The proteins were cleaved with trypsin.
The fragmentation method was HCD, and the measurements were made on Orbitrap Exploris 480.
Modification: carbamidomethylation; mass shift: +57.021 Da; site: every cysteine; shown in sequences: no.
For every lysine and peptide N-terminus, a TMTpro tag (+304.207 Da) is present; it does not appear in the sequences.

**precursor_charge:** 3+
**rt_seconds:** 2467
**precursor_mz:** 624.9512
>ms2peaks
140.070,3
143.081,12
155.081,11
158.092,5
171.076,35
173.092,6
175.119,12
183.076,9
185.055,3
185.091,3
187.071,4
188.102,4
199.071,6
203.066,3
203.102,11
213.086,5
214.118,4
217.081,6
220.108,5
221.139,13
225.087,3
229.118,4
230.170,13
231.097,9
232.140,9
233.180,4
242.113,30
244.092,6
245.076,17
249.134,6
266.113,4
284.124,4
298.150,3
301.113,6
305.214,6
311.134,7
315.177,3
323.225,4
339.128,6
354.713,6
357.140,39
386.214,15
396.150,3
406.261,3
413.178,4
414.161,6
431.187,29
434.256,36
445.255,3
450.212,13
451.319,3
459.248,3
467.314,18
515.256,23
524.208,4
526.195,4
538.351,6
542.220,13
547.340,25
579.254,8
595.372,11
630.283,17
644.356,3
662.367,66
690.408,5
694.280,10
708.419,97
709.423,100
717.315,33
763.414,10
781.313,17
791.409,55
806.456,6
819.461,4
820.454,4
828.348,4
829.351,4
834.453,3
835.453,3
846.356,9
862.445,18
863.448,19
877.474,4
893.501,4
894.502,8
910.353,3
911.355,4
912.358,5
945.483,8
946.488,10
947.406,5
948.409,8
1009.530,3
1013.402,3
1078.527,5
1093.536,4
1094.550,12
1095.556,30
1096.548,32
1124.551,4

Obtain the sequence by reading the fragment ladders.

Since the precursor at m/z 624.9512 has charge 3+, its neutral mass is 1871.832 Da.

From a start of water plus a proton (19.018), the y ions read from the C-terminal end:
y1 175.119: +156.101 = R
y2 232.140: +57.021 = G
y4 450.212: +218.072 = a gap that fits A + M(+15.99), or M + S (order open)
y5 579.254: +129.042 = E
y6 694.280: +115.026 = tentatively D
y7 781.313: +87.033 = S
y8 910.353: +129.040 = E
Going from the last y ion to the whole peptide (MH+): 962.49 = a gap that this step does not resolve

Starting from a proton (1.007), the b series reads from the N-terminus:
b1 434.256: +433.249 = E with the terminal +304.21
b2 547.340: +113.084 = L/I
b3 662.367: +115.027 = D
b4 791.409: +129.042 = E
b5 862.445: +71.036 = A

b 862.445 plus y 910.353 differs from the neutral mass plus two protons by 101.05 = T

What the steps support is ELDEATES{115.026}E{218.072}GR; they leave the rest open. Read L as L or I.

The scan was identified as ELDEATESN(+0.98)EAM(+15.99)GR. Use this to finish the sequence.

115.026 Da is N(+0.98), whose residues add up to 115.027.
218.072 Da is AM(+15.99), whose residues add up to 218.073.
Calculated mass 1871.838 Da; observed 1871.832 Da.

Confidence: confident
Interpreted peaks:
  175.12 y1
  232.14 y2
  450.21 y4
  579.25 y5
  694.28 y6
  781.31 y7
  910.35 y8
  434.26 b1
  547.34 b2
  662.37 b3
  791.41 b4
  862.45 b5
  158.09 y1-NH3
  315.18 y3-CH4SO
  386.21 y4-CH4SO
  515.26 y5-CH4SO
  630.28 y6-CH4SO
  339.13 y6-NH3 2+
  717.32 y7-CH4SO
  846.36 y8-CH4SO
  947.41 y9-CH4SO
  644.36 b3-H2O
  945.48 b6-H2O
  406.26 a1
  763.41 a4
  834.45 a5
  305.21 whole tag
  835.45 a5 M+1
  863.45 b5 M+1
  946.49 b6-H2O M+1